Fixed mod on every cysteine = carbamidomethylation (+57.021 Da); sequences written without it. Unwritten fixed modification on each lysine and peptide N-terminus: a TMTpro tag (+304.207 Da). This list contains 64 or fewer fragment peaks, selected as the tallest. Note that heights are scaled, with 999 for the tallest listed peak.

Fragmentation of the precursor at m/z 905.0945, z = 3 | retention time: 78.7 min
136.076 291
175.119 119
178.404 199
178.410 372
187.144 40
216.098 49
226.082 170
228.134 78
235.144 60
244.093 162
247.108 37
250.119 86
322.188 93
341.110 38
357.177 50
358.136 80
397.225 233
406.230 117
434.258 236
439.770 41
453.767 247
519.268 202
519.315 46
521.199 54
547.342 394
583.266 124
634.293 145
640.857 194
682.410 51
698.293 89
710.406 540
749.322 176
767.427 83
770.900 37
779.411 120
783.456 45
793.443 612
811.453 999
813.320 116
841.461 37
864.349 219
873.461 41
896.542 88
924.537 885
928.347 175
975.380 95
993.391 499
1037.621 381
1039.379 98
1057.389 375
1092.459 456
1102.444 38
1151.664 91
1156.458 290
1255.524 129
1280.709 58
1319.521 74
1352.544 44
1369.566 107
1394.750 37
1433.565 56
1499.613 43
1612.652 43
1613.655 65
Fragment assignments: 175.119 (y1), 322.188 (y2), 583.266 (y4), 698.293 (y5), 813.320 (y6), 928.347 (y7), 1057.389 (y8), 1156.458 (y9), 1319.521 (y10), 1433.565 (y11), 434.258 (b1), 547.342 (b2), 710.406 (b3), 811.453 (b4), 924.537 (b5), 1037.621 (b6), 1151.664 (b7), 1280.709 (b8), 1394.750 (b9), 519.268 (y4-CH4SO), 634.293 (y5-CH4SO), 749.322 (y6-CH4SO), 864.349 (y7-CH4SO), 993.391 (y8-CH4SO), 1039.379 (y8-H2O), 1092.459 (y9-CH4SO), 1255.524 (y10-CH4SO), 1369.566 (y11-CH4SO), 1612.652 (y13-CH4SO), 793.443 (b4-H2O), 682.410 (a3), 783.456 (a4), 896.542 (a5), 216.098 (internal-NE-CO), 226.082 (internal-NE-H2O), 228.134 (internal-LN), 244.093 (internal-NE), 357.177 (internal-LNE), 358.136 (internal-NEN), 521.199 (internal-NENY), 136.076 (Y immonium), 1613.655 (y13-CH4SO M+1)
Match: ELYTLLNENYVEDDDNM[+15.9949]FR
Confidence in the match: almost certain, 99%
Modified residues: oxidation on M17 | Molecular formula: C112[13C]7H178N26[15N]2O42S | Calculated mass: 2712.2550 Da | Precursor error: +2.5 ppm | Bond coverage: 17 of 18 | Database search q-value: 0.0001 | Order taken from the database: N16-M17

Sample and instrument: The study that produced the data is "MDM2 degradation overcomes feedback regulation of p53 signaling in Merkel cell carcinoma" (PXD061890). Species: Homo sapiens. Digested with trypsin. Fragment spectra were generated by HCD and measured on Orbitrap Fusion Lumos.